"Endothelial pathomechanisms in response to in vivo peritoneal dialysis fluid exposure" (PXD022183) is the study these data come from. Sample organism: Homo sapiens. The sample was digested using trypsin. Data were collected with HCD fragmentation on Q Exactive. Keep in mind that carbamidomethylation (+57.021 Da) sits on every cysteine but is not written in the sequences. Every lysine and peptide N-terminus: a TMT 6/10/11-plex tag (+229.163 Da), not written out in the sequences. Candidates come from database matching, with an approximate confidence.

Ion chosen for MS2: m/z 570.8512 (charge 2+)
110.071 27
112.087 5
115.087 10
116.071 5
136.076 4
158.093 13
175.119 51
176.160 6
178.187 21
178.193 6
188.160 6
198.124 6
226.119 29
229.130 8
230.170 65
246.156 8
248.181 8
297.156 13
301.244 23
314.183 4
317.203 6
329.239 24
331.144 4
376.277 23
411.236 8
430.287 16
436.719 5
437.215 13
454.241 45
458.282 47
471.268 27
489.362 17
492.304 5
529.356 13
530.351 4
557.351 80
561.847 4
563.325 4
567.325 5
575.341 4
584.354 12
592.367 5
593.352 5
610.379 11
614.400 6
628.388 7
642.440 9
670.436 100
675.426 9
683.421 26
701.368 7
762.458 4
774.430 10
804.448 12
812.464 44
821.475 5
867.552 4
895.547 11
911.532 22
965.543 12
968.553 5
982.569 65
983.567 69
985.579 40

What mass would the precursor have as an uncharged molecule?
1139.688 Da [(m/z − 1.00728) × 2].

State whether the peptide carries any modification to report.
No, there is none to report.

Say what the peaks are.
112.087 immonium R-NH3, 158.093 y1-NH3, 175.119 y1, 198.124 int PQ-CO, 226.119 int PQ, 229.130 y2-NH3, 230.170 whole tag, 246.156 y2, 297.156 int PQA, 301.244 a1, 329.239 b1, 430.287 a2, 454.241 y4-NH3, 458.282 b2, 471.268 y4, 529.356 a3, 557.351 b3, 561.847 parent-H2O++, 567.325 y5-NH3, 584.354 y5, 642.440 a4, 670.436 b4, 683.421 y6, 812.464 y7, 867.552 a6, 895.547 b6

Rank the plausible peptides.
VEVLPQAR
Confidence: secure
Competing matches: n/a

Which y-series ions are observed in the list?
y1, y2, y4, y5, y6 and y7.